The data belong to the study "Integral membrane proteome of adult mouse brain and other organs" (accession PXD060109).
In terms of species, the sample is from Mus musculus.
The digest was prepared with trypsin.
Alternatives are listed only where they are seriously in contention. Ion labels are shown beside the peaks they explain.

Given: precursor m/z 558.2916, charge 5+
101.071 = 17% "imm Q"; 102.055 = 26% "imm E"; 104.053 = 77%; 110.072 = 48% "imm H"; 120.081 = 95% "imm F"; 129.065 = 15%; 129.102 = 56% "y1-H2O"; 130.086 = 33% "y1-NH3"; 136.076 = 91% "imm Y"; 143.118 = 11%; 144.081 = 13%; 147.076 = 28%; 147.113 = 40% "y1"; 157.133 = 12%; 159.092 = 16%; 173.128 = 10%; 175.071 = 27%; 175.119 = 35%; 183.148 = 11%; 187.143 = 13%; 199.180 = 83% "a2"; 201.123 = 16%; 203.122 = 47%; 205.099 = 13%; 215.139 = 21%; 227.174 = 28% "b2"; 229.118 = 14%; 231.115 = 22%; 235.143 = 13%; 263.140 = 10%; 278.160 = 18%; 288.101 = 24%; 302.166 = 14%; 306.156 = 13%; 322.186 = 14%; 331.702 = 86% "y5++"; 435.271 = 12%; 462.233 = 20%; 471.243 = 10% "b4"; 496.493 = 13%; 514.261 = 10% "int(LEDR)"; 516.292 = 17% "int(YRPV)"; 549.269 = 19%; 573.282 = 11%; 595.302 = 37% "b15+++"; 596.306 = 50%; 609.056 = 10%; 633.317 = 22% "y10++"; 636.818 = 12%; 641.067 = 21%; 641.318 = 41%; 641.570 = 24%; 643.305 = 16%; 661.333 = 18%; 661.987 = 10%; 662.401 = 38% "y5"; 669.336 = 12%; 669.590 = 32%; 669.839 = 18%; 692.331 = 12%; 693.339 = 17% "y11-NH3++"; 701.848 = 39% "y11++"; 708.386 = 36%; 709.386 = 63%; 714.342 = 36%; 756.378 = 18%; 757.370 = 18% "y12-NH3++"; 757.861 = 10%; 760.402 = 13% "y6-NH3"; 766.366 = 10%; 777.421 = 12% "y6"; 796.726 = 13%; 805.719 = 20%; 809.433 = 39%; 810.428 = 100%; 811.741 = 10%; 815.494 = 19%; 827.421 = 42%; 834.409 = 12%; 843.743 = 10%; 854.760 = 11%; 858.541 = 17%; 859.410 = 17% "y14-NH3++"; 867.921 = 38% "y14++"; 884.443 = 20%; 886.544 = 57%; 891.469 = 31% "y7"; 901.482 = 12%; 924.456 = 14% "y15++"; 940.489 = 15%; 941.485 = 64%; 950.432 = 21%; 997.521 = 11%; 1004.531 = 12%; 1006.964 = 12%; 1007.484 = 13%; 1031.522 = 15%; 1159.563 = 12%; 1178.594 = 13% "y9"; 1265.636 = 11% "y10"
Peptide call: ILEDRLEALGFQHSC[+71.0371]INDYRPVK [probable]
Modifications: propionamide on C15
Chemical formula: C123H195N35O37S
Calculated monoisotopic mass: 2786.4174 Da
Precursor mass error: +1.5 ppm
Bonds covered: 12 of 22
Protein's organism: Mus musculus
Measured neutral mass: 2786.422 Da
Order not fixed by the main ion series: E3-D4, R5-A8, G10-Q12, Y19-V22